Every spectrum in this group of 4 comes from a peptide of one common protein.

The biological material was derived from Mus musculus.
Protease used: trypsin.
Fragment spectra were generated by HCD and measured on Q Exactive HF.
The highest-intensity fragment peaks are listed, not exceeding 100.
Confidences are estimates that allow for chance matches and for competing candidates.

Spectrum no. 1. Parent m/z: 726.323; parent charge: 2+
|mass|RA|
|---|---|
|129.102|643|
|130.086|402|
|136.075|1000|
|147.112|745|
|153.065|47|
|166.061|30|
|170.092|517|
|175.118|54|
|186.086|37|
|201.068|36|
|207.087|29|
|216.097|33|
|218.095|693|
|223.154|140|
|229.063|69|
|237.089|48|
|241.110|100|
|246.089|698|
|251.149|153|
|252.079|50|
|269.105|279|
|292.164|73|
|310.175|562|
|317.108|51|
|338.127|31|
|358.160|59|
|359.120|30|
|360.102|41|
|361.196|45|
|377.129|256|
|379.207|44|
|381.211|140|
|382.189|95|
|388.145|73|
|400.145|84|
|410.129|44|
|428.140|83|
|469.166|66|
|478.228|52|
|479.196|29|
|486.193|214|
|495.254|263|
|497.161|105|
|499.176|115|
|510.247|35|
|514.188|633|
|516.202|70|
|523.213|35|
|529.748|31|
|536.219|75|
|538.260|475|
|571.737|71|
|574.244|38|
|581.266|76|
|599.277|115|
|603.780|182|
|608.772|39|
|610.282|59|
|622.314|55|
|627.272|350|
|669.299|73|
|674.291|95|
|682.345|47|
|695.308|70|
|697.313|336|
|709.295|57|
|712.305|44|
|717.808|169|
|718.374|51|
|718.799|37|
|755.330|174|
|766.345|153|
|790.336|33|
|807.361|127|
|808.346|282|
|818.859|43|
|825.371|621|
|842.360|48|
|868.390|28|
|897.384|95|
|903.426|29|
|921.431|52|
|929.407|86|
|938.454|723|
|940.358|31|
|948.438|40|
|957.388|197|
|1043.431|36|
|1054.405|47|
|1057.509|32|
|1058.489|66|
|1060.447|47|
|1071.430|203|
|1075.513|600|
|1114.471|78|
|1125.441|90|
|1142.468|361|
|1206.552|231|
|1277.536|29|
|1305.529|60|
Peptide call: NMMHIQSDNAYK [99%]
Fragment assignments:
147.112 → y1
310.175 → y2
381.211 → y3
495.254 → y4
610.282 → y5
697.313 → y6
825.371 → y7
938.454 → y8
1075.513 → y9
538.260 → y9^2
1206.552 → y10
603.780 → y10^2
669.299 → y11^2
246.089 → b2
377.129 → b3
514.188 → b4
627.272 → b5
755.330 → b6
842.360 → b7
957.388 → b8
479.196 → b8^2
1071.430 → b9
536.219 → b9^2
1142.468 → b10
571.737 → b10^2
1305.529 → b11
129.102 → y1-H2O
130.086 → y1-NH3
292.164 → y2-H2O
478.228 → y4-NH3
807.361 → y7-H2O
808.346 → y7-NH3
921.431 → y8-NH3
1057.509 → y9-H2O
1058.489 → y9-NH3
529.748 → y9-NH3^2
229.063 → b2-NH3
359.120 → b3-H2O
360.102 → b3-NH3
497.161 → b4-NH3
940.358 → b8-NH3
1054.405 → b9-NH3
1125.441 → b10-NH3
218.095 → a2
486.193 → a4
599.277 → a5
1043.431 → a9
1114.471 → a10
1277.536 → a11
717.808 → parent-NH3^2
186.086 → int NA
216.097 → int QS
223.154 → int HI-CO
241.110 → int MH-CO
251.149 → int HI
269.105 → int MH
317.108 → int SDN
379.207 → int HIQ
382.189 → int MHI
388.145 → int SDNA
400.145 → int MMH
510.247 → int MHIQ
136.075 → immonium Y

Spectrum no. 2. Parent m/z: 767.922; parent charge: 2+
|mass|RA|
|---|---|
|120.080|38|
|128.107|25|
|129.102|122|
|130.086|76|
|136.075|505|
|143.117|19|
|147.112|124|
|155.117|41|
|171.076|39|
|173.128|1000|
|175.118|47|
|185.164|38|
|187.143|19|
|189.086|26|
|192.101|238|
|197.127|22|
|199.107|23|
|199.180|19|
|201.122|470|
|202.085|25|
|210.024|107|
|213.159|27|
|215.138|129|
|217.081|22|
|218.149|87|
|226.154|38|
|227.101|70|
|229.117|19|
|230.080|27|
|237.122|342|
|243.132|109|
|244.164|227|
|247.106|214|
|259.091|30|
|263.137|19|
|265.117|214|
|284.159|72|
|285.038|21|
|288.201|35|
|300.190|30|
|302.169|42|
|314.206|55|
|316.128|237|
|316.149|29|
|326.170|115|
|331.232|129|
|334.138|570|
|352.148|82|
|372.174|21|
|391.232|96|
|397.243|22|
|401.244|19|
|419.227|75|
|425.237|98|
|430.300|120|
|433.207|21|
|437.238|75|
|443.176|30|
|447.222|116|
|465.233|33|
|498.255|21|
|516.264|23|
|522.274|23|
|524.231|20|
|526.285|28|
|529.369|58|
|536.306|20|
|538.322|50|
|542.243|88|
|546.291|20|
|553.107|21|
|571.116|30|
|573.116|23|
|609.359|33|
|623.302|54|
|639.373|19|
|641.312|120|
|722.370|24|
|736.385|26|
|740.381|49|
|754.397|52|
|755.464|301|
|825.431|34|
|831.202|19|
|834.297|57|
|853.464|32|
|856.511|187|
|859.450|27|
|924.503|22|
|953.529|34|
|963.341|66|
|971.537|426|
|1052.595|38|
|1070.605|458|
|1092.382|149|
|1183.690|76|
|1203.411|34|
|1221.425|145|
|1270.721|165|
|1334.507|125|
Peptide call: YTSIVDTPEVVLAK [99%]
Fragment assignments:
147.112 → y1
218.149 → y2
331.232 → y3
430.300 → y4
529.369 → y5
755.464 → y7
856.511 → y8
971.537 → y9
1070.605 → y10
1183.690 → y11
1270.721 → y12
265.117 → b2
352.148 → b3
465.233 → b4
129.102 → y1-H2O
130.086 → y1-NH3
201.122 → y2-NH3
314.206 → y3-NH3
953.529 → y9-H2O
1052.595 → y10-H2O
247.106 → b2-H2O
334.138 → b3-H2O
447.222 → b4-H2O
546.291 → b5-H2O
237.122 → a2
437.238 → a4
171.076 → int TS-H2O
185.164 → int IV-CO
189.086 → int TS
199.107 → int TP
213.159 → int IV
217.081 → int DT
227.101 → int PE
229.117 → int EV
284.159 → int TSI-H2O
300.190 → int SIV
302.169 → int TSI
316.149 → int VDT
326.170 → int PEV
425.237 → int PEVV
443.176 → int DTPE
538.322 → int PEVVL
609.359 → int PEVVLA
136.075 → immonium Y

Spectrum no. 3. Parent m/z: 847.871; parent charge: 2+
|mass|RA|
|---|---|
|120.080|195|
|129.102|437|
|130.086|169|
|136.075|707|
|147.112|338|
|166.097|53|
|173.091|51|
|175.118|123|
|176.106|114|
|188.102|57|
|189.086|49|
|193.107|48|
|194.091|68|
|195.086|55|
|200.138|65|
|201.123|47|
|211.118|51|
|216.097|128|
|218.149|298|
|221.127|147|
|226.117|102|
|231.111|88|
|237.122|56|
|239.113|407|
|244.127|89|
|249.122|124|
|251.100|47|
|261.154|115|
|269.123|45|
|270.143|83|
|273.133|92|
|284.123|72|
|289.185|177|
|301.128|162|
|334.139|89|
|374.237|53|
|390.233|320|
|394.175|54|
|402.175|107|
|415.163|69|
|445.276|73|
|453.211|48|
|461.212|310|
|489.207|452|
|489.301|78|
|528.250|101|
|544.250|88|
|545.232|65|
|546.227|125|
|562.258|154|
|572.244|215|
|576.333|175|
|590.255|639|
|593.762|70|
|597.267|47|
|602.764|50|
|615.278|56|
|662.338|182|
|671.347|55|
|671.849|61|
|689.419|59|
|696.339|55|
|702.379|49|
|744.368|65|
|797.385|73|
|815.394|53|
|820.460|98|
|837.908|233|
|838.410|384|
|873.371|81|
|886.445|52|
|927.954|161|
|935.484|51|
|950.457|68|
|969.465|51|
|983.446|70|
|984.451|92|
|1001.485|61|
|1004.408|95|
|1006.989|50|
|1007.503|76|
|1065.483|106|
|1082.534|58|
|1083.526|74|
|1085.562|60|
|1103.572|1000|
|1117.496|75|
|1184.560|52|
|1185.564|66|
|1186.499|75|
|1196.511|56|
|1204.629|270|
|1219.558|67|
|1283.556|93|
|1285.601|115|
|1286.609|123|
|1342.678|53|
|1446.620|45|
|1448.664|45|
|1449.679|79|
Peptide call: FTYSMDTM[+15.9949]EQALNK [99%]
Fragment assignments:
147.112 → y1
261.154 → y2
374.237 → y3
445.276 → y4
702.379 → y6
950.457 → y8
1065.483 → y9
1283.556 → y11
1446.620 → y12
249.122 → b2
129.102 → y1-H2O
130.086 → y1-NH3
244.127 → y2-NH3
1001.485 → y9-CH4SO
590.255 → y10-NH3^2
1219.558 → y11-CH4SO
231.111 → b2-H2O
394.175 → b3-H2O
221.127 → a2
120.080 → immonium F
136.075 → immonium Y
Further peaks fit a co-eluting peptide: TSYHTPADMLSVTAAK (2+), giving b2 189.086, y2 218.149, y3 289.185, y4 390.233, b4 489.207, y5 489.301, y6 576.333, y7 689.419, y8 820.460, b8 873.371, y9 935.484, b9 1004.408, y11 1103.572, b10 1117.496

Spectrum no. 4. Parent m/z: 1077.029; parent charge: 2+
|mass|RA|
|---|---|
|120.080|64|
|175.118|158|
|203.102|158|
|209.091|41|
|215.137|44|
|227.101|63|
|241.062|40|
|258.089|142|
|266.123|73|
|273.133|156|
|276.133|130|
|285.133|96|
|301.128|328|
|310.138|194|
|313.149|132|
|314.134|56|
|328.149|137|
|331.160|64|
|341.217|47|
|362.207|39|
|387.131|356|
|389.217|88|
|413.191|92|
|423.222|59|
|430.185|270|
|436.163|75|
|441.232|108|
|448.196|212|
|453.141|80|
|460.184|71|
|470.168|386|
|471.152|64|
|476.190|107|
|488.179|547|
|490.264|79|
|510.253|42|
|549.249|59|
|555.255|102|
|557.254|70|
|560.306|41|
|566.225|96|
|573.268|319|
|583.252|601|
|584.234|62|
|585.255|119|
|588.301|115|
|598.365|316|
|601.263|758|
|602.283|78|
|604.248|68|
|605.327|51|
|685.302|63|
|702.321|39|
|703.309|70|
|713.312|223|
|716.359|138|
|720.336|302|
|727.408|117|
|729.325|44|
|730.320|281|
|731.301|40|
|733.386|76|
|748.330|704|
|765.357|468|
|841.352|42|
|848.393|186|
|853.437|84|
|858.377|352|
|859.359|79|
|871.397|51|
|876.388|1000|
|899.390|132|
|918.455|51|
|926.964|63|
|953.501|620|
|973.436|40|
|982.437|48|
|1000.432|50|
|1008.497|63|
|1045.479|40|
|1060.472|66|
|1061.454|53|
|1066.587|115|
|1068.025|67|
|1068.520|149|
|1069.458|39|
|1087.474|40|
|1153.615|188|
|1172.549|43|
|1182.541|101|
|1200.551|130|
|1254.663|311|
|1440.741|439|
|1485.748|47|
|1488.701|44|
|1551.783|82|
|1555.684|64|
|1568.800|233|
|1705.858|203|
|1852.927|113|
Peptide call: HYFHQWTSLPEEPNVIR [99%]
Fragment assignments:
175.118 → y1
598.365 → y5
727.408 → y6
953.501 → y8
1066.587 → y9
1153.615 → y10
1254.663 → y11
1440.741 → y12
1568.800 → y13
1705.858 → y14
853.437 → y14^2
1852.927 → y15
926.964 → y15^2
1008.497 → y16^2
301.128 → b2
448.196 → b3
585.255 → b4
713.312 → b5
899.390 → b6
1000.432 → b7
1087.474 → b8
1200.551 → b9
1555.684 → b12
1551.783 → y13-NH3
918.455 → y15-NH3^2
430.185 → b3-H2O
1069.458 → b8-H2O
1182.541 → b9-H2O
273.133 → a2
871.397 → a6
1068.025 → parent-H2O^2
1068.520 → parent-NH3^2
413.191 → int FHQ
120.080 → immonium F

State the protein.
Nebulin (Neb, A0A571BF58).